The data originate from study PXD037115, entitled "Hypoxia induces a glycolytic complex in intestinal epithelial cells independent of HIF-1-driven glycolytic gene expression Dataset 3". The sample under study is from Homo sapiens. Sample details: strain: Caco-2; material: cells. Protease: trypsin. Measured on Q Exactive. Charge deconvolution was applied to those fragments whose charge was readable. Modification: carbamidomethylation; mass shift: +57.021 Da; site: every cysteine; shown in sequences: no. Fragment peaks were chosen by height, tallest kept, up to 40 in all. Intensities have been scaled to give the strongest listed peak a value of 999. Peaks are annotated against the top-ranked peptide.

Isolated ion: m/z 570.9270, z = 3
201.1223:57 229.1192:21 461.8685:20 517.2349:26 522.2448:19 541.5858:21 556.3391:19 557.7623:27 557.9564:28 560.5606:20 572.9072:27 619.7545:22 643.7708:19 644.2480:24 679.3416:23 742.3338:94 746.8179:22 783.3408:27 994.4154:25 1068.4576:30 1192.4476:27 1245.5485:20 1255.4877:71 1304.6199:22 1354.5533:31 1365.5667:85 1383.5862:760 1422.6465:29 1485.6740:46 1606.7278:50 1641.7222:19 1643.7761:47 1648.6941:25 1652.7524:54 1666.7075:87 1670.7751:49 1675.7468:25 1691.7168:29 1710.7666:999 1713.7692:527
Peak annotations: -
Peptide: not identified
Observed mass: 1709.759 Da